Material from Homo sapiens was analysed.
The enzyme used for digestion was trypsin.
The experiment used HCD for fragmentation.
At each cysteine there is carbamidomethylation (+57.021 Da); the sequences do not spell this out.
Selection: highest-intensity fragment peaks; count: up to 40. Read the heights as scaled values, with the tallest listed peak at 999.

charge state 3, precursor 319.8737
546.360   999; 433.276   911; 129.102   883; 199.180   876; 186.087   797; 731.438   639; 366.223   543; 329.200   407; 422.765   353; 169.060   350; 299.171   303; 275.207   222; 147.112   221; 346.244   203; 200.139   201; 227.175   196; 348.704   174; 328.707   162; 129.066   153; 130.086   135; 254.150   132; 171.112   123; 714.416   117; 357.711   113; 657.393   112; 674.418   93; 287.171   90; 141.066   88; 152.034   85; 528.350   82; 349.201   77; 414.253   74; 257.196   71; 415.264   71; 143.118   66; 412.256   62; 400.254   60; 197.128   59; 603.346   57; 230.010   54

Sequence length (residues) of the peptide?
Residue count: 9.

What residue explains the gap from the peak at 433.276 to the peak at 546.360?
Peak-to-peak difference 113.084; matches leucine or isoleucine (L/I), residue mass 113.084.

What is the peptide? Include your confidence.
LLGQLSAKK
Probability: 0.99

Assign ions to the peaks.
y5 = 546.360, y4 = 433.276, y1-H2O = 129.102, a2 = 199.180, internal GQ = 186.087, y7 = 731.438, y7²⁺ = 366.223, y6-NH3²⁺ = 329.200, y8²⁺ = 422.765, internal LGQ = 299.171, y2 = 275.207, y1 = 147.112, y3 = 346.244, internal AK = 200.139, b2 = 227.175, y6-H2O²⁺ = 328.707, y1-NH3 = 130.086, internal LG = 171.112, y7-NH3 = 714.416, y7-NH3²⁺ = 357.711, y6-NH3 = 657.393, y6 = 674.418, internal SAK = 287.171, y5-H2O = 528.350, y8-NH3²⁺ = 414.253, y2-H2O = 257.196, y4-H2O = 415.264, internal LG-CO = 143.118, b4 = 412.256, internal LSAK = 400.254

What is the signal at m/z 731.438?
m/z 731.438: y7, the last 7 residues (GQLSAKK), charge 1+.

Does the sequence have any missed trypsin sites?
Count: 1. Location: after K8.